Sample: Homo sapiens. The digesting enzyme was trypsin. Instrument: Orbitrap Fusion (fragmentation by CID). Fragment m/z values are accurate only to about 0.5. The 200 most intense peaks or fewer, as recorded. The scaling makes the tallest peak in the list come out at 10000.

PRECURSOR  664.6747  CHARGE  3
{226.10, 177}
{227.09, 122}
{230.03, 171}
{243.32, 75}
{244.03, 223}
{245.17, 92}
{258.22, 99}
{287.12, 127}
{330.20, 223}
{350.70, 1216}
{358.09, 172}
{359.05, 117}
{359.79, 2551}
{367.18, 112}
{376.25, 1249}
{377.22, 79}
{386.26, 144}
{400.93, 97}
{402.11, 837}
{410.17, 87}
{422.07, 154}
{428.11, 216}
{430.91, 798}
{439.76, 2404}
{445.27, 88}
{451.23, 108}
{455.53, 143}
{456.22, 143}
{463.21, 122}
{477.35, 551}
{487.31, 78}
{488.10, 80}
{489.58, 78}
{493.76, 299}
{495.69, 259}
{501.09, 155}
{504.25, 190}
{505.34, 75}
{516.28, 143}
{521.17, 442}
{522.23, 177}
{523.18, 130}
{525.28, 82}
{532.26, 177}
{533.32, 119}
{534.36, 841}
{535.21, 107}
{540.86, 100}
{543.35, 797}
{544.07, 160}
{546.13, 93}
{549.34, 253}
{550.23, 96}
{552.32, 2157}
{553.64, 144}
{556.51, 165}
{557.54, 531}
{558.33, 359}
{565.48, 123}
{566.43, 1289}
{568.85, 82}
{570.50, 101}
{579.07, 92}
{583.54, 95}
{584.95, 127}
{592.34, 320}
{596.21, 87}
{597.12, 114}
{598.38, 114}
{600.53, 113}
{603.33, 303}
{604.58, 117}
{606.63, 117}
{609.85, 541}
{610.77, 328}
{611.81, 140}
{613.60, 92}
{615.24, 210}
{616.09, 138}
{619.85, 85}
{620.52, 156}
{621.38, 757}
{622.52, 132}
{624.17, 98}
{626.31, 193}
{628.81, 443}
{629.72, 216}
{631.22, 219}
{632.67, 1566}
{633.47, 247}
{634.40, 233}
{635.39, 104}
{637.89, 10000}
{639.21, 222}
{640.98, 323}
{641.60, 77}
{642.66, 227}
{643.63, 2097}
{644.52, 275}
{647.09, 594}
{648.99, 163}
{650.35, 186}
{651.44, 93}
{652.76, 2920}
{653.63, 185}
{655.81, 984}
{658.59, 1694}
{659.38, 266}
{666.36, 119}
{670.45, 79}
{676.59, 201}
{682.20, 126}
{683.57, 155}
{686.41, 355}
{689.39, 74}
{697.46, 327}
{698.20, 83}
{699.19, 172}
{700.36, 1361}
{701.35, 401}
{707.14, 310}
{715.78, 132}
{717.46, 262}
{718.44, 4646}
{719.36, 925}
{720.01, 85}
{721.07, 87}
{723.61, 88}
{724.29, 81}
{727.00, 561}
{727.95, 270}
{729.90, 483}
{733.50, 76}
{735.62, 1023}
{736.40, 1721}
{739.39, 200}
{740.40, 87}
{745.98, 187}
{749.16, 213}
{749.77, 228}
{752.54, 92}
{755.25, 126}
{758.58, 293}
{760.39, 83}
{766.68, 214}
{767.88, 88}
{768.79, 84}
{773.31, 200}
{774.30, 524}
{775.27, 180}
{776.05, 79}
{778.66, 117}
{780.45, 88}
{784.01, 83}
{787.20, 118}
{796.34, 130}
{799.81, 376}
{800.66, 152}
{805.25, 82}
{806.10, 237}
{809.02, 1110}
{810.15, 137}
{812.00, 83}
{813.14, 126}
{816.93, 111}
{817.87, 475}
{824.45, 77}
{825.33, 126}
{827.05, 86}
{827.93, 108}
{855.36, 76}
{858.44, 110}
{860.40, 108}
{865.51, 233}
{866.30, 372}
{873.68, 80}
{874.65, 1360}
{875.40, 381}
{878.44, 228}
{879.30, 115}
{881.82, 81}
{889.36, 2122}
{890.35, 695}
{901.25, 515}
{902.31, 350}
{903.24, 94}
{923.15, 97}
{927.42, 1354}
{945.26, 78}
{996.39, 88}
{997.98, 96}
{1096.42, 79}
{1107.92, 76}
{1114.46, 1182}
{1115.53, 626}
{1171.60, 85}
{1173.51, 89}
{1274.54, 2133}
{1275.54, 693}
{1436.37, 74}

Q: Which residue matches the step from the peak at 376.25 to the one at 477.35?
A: Delta = 101.10; match: threonine (T) (residue mass 101.05).

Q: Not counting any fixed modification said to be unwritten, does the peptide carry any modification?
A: Yes - a TMT 6/10/11-plex tag on the N-terminus, carbamidomethylation on C9 and a TMT 6/10/11-plex tag on K14.

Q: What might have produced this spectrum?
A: (tmt)-SQTIDDPQC(cam)PSGTK(tmt), 0.99

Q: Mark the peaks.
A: y1 +K(tmt) at 376.25, y2 +T at 477.35, y3 +G at 534.36, y4 +S at 621.38, y5 +P at 718.44, y5++ at 359.79, y6 +C(cam) at 878.44, y6++ at 439.76, y8++ +PQ at 552.32, y9++ +D at 609.85, b6 at 889.36, b7++ +P at 493.76, b8 +Q at 1114.46, b9 +C(cam) at 1274.54, b9++ at 637.89, b10++ +P at 686.41, b11++ +S at 729.90, b13++ +GT at 809.02, y4-H2O at 603.33, y5-H2O at 700.36, y1 13C at 377.22, y3 13C at 535.21, y4 13C at 622.52, y5 13C at 719.36, y6 13C at 879.30, b6 13C at 890.35, b8 13C at 1115.53, b9 13C at 1275.54

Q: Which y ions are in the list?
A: y1, y2, y3, y4, y5, y6, y8 and y9.

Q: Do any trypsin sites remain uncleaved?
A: Missed cleavages: none.

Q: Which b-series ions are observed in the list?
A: b6, b7, b8, b9, b10, b11 and b13.